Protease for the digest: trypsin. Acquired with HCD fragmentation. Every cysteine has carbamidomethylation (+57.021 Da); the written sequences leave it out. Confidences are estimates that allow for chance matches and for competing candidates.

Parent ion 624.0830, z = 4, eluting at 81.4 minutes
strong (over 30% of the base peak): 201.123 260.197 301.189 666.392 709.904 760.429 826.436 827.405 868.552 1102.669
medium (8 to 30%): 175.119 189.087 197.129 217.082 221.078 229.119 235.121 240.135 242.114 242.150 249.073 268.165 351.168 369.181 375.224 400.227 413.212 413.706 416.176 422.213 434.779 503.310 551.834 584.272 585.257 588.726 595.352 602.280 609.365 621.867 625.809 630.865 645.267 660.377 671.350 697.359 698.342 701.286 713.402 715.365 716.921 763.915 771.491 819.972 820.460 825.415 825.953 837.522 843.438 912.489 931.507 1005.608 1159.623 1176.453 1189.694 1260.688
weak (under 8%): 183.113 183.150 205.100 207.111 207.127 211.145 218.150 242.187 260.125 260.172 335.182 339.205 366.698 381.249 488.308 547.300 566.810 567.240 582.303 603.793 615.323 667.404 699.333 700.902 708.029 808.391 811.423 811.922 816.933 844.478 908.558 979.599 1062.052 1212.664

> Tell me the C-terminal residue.
Lysine, symbol K.

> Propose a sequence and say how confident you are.
QKESELQMTSAASPHPGLLLDLK
Assignment confidence: high

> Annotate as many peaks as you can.
mz,ion
260.20,y2
375.22,y3
488.31,y4
771.49,y7
868.55,y8
434.78,y8^2+
1005.61,y9
503.31,y9^2+
1102.67,y10
551.83,y10^2+
1189.69,y11
595.35,y11^2+
630.87,y12^2+
666.39,y13^2+
709.90,y14^2+
760.43,y15^2+
825.95,y16^2+
602.28,b5
715.37,b6
422.21,b7^2+
242.19,y2-H2O
621.87,y12-H2O^2+
700.90,y14-H2O^2+
816.93,y16-H2O^2+
240.14,b2-NH3
369.18,b3-NH3
584.27,b5-H2O
585.26,b5-NH3
697.36,b6-H2O
698.34,b6-NH3
825.42,b7-H2O
413.21,b7-H2O^2+
413.71,b7-NH3^2+
189.09,int(TS)
201.12,int(LD-CO)
217.08,int(ES)
229.12,int(LD)
235.12,int(PH)
242.11,int(TSA-H2O)
242.15,int(LQ)
260.13,int(TSA)
268.17,int(PGL)
381.25,int(PGLL)
609.37,int(PGLLLD)

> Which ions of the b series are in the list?
b5, b6 and b7.